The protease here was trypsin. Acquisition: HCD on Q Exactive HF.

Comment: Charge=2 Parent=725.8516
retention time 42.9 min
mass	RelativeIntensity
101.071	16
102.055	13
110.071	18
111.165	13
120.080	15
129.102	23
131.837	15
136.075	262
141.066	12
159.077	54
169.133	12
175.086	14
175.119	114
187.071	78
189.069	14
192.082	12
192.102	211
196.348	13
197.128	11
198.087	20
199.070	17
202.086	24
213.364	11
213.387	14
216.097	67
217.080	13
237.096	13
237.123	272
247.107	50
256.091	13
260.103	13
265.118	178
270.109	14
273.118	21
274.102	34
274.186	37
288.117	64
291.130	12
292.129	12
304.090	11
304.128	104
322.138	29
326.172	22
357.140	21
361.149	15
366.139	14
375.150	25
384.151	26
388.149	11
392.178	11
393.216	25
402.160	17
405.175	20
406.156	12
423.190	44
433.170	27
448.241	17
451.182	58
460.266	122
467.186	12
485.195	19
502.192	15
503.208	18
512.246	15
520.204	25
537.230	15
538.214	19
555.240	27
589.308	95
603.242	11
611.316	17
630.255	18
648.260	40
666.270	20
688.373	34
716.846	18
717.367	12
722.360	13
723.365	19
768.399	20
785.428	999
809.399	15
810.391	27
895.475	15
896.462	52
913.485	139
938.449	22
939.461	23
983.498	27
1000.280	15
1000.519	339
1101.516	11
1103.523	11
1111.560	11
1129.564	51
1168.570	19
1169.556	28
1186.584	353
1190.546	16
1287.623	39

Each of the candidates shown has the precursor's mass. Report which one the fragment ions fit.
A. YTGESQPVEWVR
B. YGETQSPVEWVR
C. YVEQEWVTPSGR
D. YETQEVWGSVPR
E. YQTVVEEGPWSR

Best fit: A

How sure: confident
Fragment assignments: 101.071 imm Q, 102.055 imm E, 136.075 imm Y, 141.066 internal TG-H2O, 159.077 internal TG, 169.133 internal PV-CO, 175.119 y1, 187.071 internal GE, 197.128 internal PV, 198.087 internal SQ-H2O, 199.070 internal ES-H2O, 216.097 internal SQ, 217.080 internal ES, 237.123 a2, 247.107 b2-H2O, 256.091 internal GES-H2O, 265.118 b2, 270.109 internal TGE-H2O, 274.102 internal GES, 274.186 y2, 288.117 internal TGE, 304.128 b3-H2O, 322.138 b3, 326.172 internal PVE, 375.150 internal TGES, 393.216 y6^2, 402.160 internal GESQ, 423.190 a4, 433.170 b4-H2O, 448.241 y7-H2O^2, 451.182 b4, 460.266 y3, 512.246 internal PVEW, 520.204 b5-H2O, 538.214 b5, 589.308 y4, 611.316 internal PVEWV, 648.260 b6-H2O, 666.270 b6, 688.373 y5, 716.846 prec-H2O^2, 768.399 y6-NH3, 785.428 y6, 895.475 y7-H2O, 896.462 y7-NH3, 913.485 y7, 983.498 y8-NH3, 1000.519 y8, 1111.560 y9-H2O, 1129.564 y9, 1168.570 y10-H2O, 1169.556 y10-NH3, 1186.584 y10, 1287.623 y11